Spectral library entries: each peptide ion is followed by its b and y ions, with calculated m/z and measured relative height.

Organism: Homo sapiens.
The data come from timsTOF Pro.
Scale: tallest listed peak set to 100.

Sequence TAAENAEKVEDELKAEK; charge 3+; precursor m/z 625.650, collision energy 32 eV
244.129	29	b3+
294.689	32	y5++
347.193	26	y3+
373.172	7	b4+
475.287	41	y4+
487.215	14	b5+
522.254	46	b10++
558.252	13	b6+
579.767	23	b11++
588.372	21	y5+
594.827	53	y10++
659.348	34	y11++
694.867	7	y12++
717.414	6	y6+
751.888	44	y13++
800.397	15	b15++
815.389	31	b8+
816.410	16	y14++
832.441	44	y7+
851.928	100	y15++
887.447	19	y16++
914.458	19	b9+
961.484	27	y8+
1060.552	16	y9+
1188.647	7	y10+

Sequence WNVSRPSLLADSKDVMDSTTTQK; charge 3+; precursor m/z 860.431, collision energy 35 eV
301.130	16	b2+
376.219	20	y3+
456.211	34	y8++
620.328	93	b11++
643.331	36	b5+
663.844	46	b12++
665.346	41	y6+
670.822	54	y12++
727.891	57	b13++
780.373	16	y7+
785.405	71	b14++
827.416	100	b7+
834.939	36	b15++
900.459	93	b16++
911.414	57	y8+
940.500	48	b8+
1053.584	33	b9+
1124.621	33	b10+
1125.509	20	y10+
1217.089	57	b22++

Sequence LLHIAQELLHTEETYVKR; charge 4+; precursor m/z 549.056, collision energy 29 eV
303.214	44	y2+
333.700	76	y5++
364.234	73	b3+
402.282	69	y3+
477.318	44	b4+
513.267	51	y8++
548.355	25	b5+
565.346	66	y4+
581.796	52	y9++
584.846	42	b10++
638.338	41	y10++
666.393	43	y5+
676.414	37	b6+
694.880	35	y11++
699.891	48	b12++
759.402	72	y12++
764.412	47	b13++
795.436	11	y6+
805.457	14	b7+
814.936	86	b14++
823.431	63	y13++
858.949	100	y14++
915.491	68	y15++
918.541	23	b8+
924.479	25	y7+
1025.526	11	y8+

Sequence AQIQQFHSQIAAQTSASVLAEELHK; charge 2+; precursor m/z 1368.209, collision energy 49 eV
397.256	16	y3+
526.298	16	y4+
569.304	33	b5+
726.378	100	y6+
853.432	15	b7+
940.464	54	b8+
1025.563	55	y9+
1183.632	43	y11+